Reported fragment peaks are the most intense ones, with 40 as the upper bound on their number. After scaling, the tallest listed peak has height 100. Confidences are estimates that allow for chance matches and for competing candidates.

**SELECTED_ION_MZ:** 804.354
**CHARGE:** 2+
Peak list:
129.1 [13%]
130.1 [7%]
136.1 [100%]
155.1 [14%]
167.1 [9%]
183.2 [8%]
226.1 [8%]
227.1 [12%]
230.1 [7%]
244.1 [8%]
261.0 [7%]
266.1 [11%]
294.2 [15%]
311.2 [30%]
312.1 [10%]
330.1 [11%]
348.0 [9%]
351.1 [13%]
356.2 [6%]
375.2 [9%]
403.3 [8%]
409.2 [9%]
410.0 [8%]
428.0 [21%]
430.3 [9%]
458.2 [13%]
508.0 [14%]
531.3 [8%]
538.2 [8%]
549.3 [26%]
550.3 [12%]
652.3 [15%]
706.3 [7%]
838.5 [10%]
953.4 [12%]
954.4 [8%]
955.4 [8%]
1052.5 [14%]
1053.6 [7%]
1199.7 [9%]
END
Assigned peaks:
* 311.2 = b3-H3PO4
* 549.3 = y5
* 294.2 = y2
* 652.3 = y6
* 1052.5 = y9
* 351.1 = y3
* 129.1 = y1-H2O
* 458.2 = b4-H3PO4
* 953.4 = y8
* 550.3 = y5 M+1
* 838.5 = y7
* 409.2 = b3
* 1199.7 = y10
* 531.3 = y5-H2O
* 538.2 = b4-H2O
* 954.4 = y8 M+1
* 183.2 = b2-H3PO4
* 1053.6 = y9 M+1
Candidate peptides: {"S(+79.97)IQFVDWCPTGFK": "99%"}
Modifications: phosphorylation on S1
Chemical formula: C72H103N16O22PS
Neutral mass: 1606.693 Da
Stretches of unproven order: S1-Q3, P9-T10, F12-K13

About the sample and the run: Sample species: Mus musculus. Instrument = Orbitrap Fusion Lumos. Low-resolution MS/MS; allow 0.5 m/z on fragment masses.